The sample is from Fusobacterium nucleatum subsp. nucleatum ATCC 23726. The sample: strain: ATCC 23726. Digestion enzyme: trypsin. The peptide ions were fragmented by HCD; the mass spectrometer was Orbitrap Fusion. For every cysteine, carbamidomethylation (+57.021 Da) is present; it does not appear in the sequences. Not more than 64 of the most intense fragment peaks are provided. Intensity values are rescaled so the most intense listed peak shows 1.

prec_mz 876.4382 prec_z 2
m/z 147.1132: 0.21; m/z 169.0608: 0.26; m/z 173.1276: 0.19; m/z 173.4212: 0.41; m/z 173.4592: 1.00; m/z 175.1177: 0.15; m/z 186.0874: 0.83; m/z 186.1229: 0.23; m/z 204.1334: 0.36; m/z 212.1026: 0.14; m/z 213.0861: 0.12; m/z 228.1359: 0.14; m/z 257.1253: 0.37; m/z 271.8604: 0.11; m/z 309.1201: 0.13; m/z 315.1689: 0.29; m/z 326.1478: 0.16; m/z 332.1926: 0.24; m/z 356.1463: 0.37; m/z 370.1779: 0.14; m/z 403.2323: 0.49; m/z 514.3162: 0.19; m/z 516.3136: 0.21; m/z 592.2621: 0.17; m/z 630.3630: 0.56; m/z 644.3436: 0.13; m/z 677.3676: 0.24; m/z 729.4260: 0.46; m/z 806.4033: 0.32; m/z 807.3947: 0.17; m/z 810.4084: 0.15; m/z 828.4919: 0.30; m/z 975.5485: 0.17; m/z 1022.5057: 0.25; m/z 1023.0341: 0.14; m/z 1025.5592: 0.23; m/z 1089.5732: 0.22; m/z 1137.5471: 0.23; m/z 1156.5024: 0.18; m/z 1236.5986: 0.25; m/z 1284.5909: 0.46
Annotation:
mz,ion
147.1132,y1
204.1334,y2
332.1926,y3
403.2323,y4
516.3136,y5
630.3630,y6
729.4260,y7
828.4919,y8
1089.5732,y10
186.0874,b2
257.1253,b3
186.1229,y2-H2O
315.1689,y3-NH3
169.0608,b2-NH3
326.1478,b4-H2O
228.1359,int NL
Best candidate: GQASATFNM[+15.9949]VVNLAQGK - high, 99%
Modified residues: oxidation on M9; Share of listed intensity explained: 47%; Bond coverage: 11 of 16; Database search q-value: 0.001; Source protein: D-galactose/methyl-galactoside binding periplasmic protein MglB (mglB, D5RD12); Position in protein: 294-310; Species: Fusobacterium nucleatum; Precursor neutral mass: 1750.862 Da; Residues whose order the peaks leave open: G1-Q2, S4-F7, N8-M9